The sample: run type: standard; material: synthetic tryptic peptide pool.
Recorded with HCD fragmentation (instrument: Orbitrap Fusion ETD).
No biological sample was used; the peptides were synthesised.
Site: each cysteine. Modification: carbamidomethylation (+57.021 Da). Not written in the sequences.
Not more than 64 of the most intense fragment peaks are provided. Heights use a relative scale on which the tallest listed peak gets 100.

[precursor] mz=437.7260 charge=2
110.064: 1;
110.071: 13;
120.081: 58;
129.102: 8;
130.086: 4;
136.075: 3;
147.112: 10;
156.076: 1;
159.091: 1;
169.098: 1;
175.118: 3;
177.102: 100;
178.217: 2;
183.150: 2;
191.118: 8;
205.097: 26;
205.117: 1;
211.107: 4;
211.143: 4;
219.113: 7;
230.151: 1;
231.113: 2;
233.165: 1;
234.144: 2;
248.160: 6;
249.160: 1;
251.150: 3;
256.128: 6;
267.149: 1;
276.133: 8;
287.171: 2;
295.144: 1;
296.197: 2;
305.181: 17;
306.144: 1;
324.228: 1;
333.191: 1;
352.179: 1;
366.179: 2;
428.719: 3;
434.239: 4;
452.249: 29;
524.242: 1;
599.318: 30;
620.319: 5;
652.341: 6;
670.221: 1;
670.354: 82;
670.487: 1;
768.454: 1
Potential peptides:
1) GFAFFGTK, 99%
Molecular formula: C44H59N9O10; Explained intensity: 86%; Cleavages seen: 6 of 7; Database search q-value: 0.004; Cleavage: one end was not made by the enzyme; Order not fixed by the main ion series: G1-F2
Explained peaks: 147.112 -> y1 | 248.160 -> y2 | 305.181 -> y3 | 452.249 -> y4 | 599.318 -> y5 | 670.354 -> y6 | 205.097 -> b2 | 276.133 -> b3 | 129.102 -> y1-H2O | 130.086 -> y1-NH3 | 230.151 -> y2-H2O | 287.171 -> y3-H2O | 434.239 -> y4-H2O | 652.341 -> y6-H2O | 177.102 -> a2 | 428.719 -> parent-H2O(2+) | 191.118 -> int. FA-CO | 219.113 -> int. FA | 267.149 -> int. FF-CO | 295.144 -> int. FF | 306.144 -> int. FGT | 366.179 -> int. FAF | 120.081 -> immonium F | 249.160 -> y2 M+1